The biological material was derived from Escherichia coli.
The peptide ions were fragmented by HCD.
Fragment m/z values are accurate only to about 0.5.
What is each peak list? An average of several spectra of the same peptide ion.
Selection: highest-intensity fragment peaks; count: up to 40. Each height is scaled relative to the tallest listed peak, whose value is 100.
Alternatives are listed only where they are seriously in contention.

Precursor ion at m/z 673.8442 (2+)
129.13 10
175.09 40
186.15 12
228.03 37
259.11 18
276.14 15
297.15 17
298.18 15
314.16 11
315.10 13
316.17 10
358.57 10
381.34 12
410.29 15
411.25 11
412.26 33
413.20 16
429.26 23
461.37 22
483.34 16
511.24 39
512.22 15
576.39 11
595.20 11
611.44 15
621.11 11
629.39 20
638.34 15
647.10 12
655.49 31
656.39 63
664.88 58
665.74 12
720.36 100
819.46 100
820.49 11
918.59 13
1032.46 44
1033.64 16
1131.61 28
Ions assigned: 175.09: y1, 259.11: y2-NH3, 276.14: y2, 297.15: b3-H2O, 315.10: b3, 410.29: y7²⁺, 412.26: b4-NH3, 413.20: y3, 429.26: b4, 511.24: b5-NH3, 512.22: b5-NH3 iso1, 576.39: y4, 664.88: p-H2O²⁺, 720.36: y6, 819.46: y7, 820.49: y7 iso1, 918.59: y8, 1032.46: y9, 1033.64: y9 iso1, 1131.61: y10
Likeliest peptide: QSVNVVGSYHTR - firm, 99%
Mods: none
Chemical formula: C57H91N19O19
Bond coverage: 9 of 11
Protein match: Nucleoside-specific channel-forming protein Tsx (tsx, P0A927)
Species: Escherichia coli
Residues whose order the peaks leave open: Q1-S2, G7-S8